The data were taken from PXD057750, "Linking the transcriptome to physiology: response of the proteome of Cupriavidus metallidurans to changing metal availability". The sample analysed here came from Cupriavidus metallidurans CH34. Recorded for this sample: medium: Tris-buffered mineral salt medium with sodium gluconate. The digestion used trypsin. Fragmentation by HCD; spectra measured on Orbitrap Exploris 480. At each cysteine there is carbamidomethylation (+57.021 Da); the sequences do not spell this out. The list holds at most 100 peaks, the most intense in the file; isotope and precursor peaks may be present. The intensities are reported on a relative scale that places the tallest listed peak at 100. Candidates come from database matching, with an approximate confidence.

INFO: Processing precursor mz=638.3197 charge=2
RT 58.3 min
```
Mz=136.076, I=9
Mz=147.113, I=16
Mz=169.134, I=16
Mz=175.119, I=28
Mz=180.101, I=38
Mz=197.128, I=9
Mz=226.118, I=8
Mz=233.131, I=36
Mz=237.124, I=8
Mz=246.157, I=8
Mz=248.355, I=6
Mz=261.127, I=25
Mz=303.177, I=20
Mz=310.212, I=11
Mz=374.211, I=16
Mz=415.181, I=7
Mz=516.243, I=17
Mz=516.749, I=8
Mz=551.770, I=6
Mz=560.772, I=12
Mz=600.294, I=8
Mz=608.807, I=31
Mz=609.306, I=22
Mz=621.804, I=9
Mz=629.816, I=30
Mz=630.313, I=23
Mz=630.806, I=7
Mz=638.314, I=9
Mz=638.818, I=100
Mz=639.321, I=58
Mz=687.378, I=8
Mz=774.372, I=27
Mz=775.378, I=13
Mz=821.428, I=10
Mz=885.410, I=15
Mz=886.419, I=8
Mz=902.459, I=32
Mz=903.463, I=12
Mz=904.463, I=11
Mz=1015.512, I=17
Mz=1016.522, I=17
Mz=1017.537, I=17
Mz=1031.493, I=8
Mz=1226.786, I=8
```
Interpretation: M(ox)LLQGGELDGAR [firm]
Chemical formula: C52H90N16O19S | Precursor error: -3.2 ppm | Explained intensity: 32% | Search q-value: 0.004 | From protein: Beta-lactamase family protein (Rmet_5786, Q1LB31) | Organism: Cupriavidus metallidurans
Annotated peaks:
y_1	175.119
b_2-CH4SO	197.128
a_2	233.131
y_2	246.157
b_2	261.127
y_3	303.177
b_3-CH4SO	310.212
b_3	374.211
int(GELD)	415.181
y_8	774.372
y_8 iso1	775.378
y_9-NH3	885.410
y_9-NH3 iso1	886.419
y_10	1015.512
y_10 iso1	1016.522